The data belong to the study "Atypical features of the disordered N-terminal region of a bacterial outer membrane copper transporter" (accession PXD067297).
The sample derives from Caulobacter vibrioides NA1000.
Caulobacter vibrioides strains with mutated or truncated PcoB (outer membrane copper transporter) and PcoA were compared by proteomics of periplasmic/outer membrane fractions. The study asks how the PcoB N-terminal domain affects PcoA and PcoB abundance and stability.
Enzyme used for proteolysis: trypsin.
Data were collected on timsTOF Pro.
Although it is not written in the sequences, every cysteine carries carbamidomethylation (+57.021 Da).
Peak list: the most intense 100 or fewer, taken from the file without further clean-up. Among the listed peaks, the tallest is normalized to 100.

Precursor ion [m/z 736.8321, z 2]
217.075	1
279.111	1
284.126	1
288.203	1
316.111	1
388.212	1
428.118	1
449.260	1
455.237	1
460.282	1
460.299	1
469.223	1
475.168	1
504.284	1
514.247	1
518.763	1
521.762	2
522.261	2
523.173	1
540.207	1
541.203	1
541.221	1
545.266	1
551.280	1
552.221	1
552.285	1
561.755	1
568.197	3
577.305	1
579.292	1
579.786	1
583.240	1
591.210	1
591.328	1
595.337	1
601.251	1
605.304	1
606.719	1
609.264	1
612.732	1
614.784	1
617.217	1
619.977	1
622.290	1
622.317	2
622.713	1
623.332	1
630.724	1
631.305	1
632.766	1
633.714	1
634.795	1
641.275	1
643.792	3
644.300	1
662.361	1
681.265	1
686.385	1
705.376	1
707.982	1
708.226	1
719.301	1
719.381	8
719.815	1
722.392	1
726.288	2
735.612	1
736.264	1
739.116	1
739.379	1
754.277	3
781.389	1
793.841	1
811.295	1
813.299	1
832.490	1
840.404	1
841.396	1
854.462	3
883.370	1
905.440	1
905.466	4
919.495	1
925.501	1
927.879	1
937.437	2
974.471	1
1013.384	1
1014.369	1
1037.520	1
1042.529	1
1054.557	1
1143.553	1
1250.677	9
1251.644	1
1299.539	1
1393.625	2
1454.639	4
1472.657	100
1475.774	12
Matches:
#1 ADEDHWGAMTALR (probable)
Explained intensity: 62%
Bond coverage: 9 of 12
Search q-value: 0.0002
Neutral mass: 1471.650 Da
Peak identities: 288.203 (y2), 316.111 (b3), 460.282 (y4), 521.762 (y9 2+), 522.261 (y9 2+ isotope), 568.197 (b5), 591.328 (y5), 634.795 (y11-H2O 2+), 643.792 (y11 2+), 662.361 (y6), 719.381 (y7), 754.277 (b6), 811.295 (b7), 905.466 (y8), 1013.384 (b9), 1042.529 (y9), 1472.657 (precursor)